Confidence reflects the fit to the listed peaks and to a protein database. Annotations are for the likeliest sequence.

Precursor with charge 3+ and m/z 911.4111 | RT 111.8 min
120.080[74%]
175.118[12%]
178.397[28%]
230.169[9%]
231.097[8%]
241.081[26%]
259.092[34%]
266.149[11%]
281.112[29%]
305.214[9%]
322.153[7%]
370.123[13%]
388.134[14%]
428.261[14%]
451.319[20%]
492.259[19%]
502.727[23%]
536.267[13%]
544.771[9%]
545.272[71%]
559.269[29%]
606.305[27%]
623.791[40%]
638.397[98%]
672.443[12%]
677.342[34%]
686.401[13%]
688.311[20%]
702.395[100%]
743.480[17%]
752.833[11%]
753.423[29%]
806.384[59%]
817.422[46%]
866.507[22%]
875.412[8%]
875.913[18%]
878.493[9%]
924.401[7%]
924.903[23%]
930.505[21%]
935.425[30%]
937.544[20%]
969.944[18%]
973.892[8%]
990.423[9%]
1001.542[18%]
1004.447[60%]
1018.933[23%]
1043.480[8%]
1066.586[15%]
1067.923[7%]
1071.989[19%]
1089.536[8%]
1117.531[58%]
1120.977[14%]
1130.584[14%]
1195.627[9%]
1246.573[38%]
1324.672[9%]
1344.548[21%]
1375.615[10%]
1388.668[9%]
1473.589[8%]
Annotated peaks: 175.118 is y1 +R, 322.153 is y2 +M[+15.9949], 492.259 is y4 +GI, 702.395 is y6 +PL, 817.422 is y7 +D, 930.505 is y8 +L, 1001.542 is y9 +A, 1130.584 is y10 +E, 1388.668 is y12 +EE, 606.305 is b3 +[+304.2071]-GED, 677.342 is b4 +A, 806.384 is b5 +E, 935.425 is b6 +E, 1344.548 is b9 +S[+79.9663]LE, 1473.589 is b10 +E, 428.261 is y4-CH4SO, 638.397 is y6-CH4SO, 753.423 is y7-CH4SO, 866.507 is y8-CH4SO, 937.544 is y9-CH4SO, 1066.586 is y10-CH4SO, 1195.627 is y11-CH4SO, 1324.672 is y12-CH4SO, 1004.447 is b7-H3PO4, 1117.531 is b8-H3PO4, 1246.573 is b9-H3PO4, 1375.615 is b10-H3PO4, 370.123 is internal EEE-H2O, 388.134 is internal EEE, 305.214 is whole tag
Ranked matches:
1. [+304.2071]-GEDAEES[+79.9663]LEEEEALDPLGIM[+15.9949]R (99%)
Modifications: a TMTpro tag on the N-terminus, phosphorylation on S7 and oxidation on M20 | Formula: C104[13C]7H180N25[15N]2O48PS | Mass error: +0.2 ppm | Bond coverage: 14 of 20 | From protein: HCLS1-binding protein 3 (HS1BP3, Q53T59) | Protein positions: 188-208 | Species: Homo sapiens | Precursor neutral mass: 2731.211 Da | Stretches of unproven order: G1-D3, S7-E9, P16-L17, G18-I19

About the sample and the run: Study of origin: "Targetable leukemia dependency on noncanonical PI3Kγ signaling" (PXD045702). Sample: Homo sapiens. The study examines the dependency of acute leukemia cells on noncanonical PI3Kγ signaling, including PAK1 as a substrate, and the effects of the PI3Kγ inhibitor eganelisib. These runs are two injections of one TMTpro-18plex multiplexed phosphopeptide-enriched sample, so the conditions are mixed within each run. Sample conditions: extract: phosphopeptide enrichment (Fe-NTA). Proteolysis: trypsin. The fragmentation method was HCD, and the measurements were made on Orbitrap Fusion Lumos.